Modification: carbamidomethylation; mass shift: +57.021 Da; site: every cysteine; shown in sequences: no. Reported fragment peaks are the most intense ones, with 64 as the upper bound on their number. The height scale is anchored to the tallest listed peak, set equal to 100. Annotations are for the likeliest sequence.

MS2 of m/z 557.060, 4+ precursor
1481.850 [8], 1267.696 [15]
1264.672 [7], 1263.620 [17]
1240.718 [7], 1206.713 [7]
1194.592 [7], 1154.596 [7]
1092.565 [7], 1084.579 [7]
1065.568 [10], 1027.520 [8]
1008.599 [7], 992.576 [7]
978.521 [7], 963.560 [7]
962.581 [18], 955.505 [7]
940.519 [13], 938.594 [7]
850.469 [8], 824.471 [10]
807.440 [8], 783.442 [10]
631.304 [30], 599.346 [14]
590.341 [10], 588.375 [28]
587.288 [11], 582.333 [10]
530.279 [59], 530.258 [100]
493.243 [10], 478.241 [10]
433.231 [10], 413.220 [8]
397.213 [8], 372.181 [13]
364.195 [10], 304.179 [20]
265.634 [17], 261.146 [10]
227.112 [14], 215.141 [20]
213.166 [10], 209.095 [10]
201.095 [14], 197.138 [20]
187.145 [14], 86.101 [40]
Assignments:
  530.26 y4
  631.30 y5
  215.14 b2
  962.58 b9
  1263.62 y11
  265.63 y4++
  187.15 a2
  599.35 b6
  364.20 y6-NH3++
  1481.85 b14
  1206.71 b11
What it could be:
- ITLAEALLHPFFAGLTPEER (90%)
PTMs: none
Elemental formula: C104H161N25O29
Intensity explained: 35%
Bonds covered: 7 of 19
Protein match: Dual specificity protein kinase CLK3 (CLK3, P49761)
Position in protein: 461-480
Neutral mass: 2224.211 Da
Order not shown by the fragments: I1-T2, L3-A6, L7-H9, P10-F11, F12-G14, P17-R20

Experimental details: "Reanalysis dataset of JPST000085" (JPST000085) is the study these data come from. This one is from Homo sapiens. Sample conditions: strain: 585A1 induced pluripotent stem cell line; material: cells. Proteins were digested with trypsin. MS/MS acquired on TripleTOF 5600.